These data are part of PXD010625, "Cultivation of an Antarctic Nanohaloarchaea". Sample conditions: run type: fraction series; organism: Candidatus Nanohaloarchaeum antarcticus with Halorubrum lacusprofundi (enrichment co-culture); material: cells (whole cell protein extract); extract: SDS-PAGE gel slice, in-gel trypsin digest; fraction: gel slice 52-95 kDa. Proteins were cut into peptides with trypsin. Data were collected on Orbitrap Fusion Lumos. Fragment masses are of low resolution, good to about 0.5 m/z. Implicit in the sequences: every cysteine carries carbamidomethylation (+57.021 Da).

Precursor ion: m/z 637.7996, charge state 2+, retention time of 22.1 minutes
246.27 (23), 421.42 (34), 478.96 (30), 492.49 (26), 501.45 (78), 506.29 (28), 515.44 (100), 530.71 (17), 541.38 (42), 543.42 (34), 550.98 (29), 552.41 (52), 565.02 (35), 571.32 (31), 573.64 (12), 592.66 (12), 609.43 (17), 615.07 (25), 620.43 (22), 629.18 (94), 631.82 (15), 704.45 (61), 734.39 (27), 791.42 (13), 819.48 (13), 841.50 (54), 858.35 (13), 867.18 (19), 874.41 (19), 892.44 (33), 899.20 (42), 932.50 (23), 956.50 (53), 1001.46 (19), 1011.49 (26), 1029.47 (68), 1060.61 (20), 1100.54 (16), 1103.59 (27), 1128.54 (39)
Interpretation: GNFDHYGTHVK
Certainty: firm
Mods: none
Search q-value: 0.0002
Residues whose order the peaks leave open: none
Ions assigned: {"b9++": 515.44, "precursor-H2O++": 629.18, "b9": 1029.47, "y6": 704.45, "y7": 841.50, "y8": 956.50, "y9++": 552.41, "y5": 541.38, "b10": 1128.54, "b10++": 565.02, "y7++": 421.42, "b8": 892.44, "b5": 571.32, "y8++": 478.96, "y9": 1103.59, "b6": 734.39, "b9-H2O": 1011.49, "y2": 246.27, "b8-H2O": 874.41, "a9": 1001.46, "y10++": 609.43, "a10": 1100.54, "b7": 791.42}